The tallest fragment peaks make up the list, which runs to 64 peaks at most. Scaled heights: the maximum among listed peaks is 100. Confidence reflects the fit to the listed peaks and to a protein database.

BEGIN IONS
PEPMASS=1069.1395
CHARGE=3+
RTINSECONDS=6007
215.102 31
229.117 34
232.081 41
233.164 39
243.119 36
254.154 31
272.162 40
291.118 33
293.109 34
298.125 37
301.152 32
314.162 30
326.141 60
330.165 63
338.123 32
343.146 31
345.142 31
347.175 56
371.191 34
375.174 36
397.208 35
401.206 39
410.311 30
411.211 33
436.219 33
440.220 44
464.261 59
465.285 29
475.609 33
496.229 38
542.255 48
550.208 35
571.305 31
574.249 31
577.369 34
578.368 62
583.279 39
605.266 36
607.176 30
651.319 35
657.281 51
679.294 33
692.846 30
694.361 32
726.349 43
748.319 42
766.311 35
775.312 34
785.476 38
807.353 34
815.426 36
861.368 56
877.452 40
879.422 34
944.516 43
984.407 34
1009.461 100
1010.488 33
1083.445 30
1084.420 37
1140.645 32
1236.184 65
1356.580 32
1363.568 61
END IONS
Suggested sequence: HNIVLDEGMMESLMELPEQFNYGMYSK 0.60
Neutral mass: 3204.397 Da
Fragment ions: y3 397.208; y6 748.319; y11 1363.568; b4 464.261; b7^2+ 411.211; b9 1009.461; b12 1356.580; b3-H2O 347.175; b9-H2O^2+ 496.229; b13-H2O^2+ 726.349

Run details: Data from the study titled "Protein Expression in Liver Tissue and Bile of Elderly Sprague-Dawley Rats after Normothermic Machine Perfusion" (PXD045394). Origin (species): Rattus norvegicus. Conditions of this sample: strain: Sprague-Dawley; material: liver tissue. Digested with trypsin. For these measurements the instrument was impact II.